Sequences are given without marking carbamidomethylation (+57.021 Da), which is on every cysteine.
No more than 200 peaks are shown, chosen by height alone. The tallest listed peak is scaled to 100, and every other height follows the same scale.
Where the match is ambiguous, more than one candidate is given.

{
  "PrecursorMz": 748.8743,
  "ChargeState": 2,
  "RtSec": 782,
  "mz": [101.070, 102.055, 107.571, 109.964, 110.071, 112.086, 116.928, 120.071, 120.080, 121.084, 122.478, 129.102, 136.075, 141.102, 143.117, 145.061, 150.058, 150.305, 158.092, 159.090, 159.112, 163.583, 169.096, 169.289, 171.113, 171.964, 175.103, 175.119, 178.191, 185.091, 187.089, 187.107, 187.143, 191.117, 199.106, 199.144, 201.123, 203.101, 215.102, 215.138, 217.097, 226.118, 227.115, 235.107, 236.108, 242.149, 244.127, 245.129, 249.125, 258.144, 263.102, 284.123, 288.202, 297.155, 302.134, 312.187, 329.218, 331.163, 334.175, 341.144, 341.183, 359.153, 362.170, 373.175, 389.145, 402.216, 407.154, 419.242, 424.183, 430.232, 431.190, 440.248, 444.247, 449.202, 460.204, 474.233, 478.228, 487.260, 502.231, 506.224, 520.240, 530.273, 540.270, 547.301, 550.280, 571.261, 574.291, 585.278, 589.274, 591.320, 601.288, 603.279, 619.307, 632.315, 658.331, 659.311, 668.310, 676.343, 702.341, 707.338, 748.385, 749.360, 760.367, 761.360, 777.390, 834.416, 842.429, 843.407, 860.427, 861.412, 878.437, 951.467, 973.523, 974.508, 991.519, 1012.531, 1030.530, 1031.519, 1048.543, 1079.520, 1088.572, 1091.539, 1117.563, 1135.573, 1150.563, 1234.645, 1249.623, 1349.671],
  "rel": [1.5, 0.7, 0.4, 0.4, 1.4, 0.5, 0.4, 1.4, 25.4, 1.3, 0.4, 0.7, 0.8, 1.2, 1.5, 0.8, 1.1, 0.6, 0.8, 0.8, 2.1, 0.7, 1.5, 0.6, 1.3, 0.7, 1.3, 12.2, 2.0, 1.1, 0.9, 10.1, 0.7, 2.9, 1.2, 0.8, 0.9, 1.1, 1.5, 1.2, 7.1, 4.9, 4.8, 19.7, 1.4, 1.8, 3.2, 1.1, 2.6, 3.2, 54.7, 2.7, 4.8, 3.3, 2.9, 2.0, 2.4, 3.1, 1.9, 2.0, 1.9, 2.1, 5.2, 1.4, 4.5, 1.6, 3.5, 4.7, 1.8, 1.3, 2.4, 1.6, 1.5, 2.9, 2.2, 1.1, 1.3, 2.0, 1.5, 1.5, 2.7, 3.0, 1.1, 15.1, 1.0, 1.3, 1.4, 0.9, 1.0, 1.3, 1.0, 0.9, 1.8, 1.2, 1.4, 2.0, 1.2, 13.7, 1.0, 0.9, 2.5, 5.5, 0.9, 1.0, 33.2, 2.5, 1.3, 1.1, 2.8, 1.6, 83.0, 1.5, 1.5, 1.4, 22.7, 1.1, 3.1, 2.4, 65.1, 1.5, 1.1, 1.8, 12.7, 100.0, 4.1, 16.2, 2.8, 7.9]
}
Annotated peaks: y1 +R = 175.119, y2 +L = 288.202, y3 +M = 419.242, y4 +Q = 547.301, y5 +E = 676.343, y6 +T = 777.390, y7 +T = 878.437, y8 +L = 991.519, y9 +G = 1048.543, y10 +S = 1135.573, y11 +V = 1234.645, y12 +D = 1349.671, b2 +FD = 263.102, b3 +V = 362.170, b4 +S = 449.202, b5 +G = 506.224, b6 +L = 619.307, y1-NH3 = 158.092, y3-NH3 = 402.216, y4-NH3 = 530.273, y5-H2O = 658.331, y5-NH3 = 659.311, y6-NH3 = 760.367, y7-H2O = 860.427, y7-NH3 = 861.412, y8-H2O^2 = 487.260, y9-H2O = 1030.530, y9-NH3 = 1031.519, y10-H2O = 1117.563, b4-H2O = 431.190, b7-H2O = 702.341, a2 = 235.107, a3 = 334.175, a5 = 478.228, int(GL-CO) = 143.117, int(SG) = 145.061, int(VS-CO) = 159.112, int(VS-H2O) = 169.096, int(GL) = 171.113, int(TT-H2O) = 185.091, int(VS) = 187.107, int(LT-CO) = 187.143, int(TT) = 203.101, int(DV) = 215.102, int(LT) = 215.138, int(VSG-H2O) = 226.118, int(VSG) = 244.127, int(ML) = 245.129, int(SGL) = 258.144, int(DVS-H2O) = 284.123, int(DVS) = 302.134, int(TEQ-H2O) = 341.144, int(TEQ) = 359.153, int(EQM) = 389.145, int(TTEQ) = 460.204, int(EQML) = 502.231, Q immonium = 101.070, E immonium = 102.055, R-NH3 immonium = 112.086, F immonium = 120.080, F immonium 13C = 121.084, a2 13C = 236.108
Suggested sequence: FDVSGLTTEQMLR (99%)
Modifications: none
Monoisotopic mass: 1495.7341 Da
Precursor neutral mass: 1495.734 Da

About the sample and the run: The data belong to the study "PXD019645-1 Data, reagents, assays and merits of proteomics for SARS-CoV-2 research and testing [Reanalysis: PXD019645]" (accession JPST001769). The peptides come from proteins digested with trypsin. Instrument = Orbitrap Fusion Lumos.